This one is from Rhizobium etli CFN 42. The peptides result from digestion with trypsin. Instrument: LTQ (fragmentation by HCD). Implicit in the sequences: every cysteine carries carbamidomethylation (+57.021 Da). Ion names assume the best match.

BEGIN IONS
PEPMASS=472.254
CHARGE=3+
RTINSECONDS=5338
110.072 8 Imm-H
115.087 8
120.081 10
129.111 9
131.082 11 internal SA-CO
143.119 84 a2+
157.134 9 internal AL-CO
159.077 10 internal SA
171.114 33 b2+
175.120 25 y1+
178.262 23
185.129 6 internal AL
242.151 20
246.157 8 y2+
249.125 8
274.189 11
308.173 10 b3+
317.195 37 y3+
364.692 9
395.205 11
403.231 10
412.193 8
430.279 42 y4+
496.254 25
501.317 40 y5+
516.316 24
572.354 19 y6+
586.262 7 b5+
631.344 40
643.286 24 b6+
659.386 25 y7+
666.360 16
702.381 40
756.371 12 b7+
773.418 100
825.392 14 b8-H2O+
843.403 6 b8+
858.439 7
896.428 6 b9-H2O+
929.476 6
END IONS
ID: AVHYDGISAALAAR
Assignment confidence: 0.99
Could also be: n/a
Formula: C62H99N19O19
Share of listed intensity explained: 53%
Backbone bonds with an ion: 11 of 13
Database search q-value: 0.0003
From protein: Hypothetical conserved protein (RHE_PF00175, Q2JZC0)
Organism: Rhizobium etli
Observed mass: 1413.740 Da
Residues the ladder does not order: A1-V2, Y4-D5
Likely also present: GIAADIEVR (2+), giving b3+ 242.151, y2+ 274.189, y3+ 403.231, y4+ 516.316, y5+ 631.344, y6+ 702.381, y7+ 773.418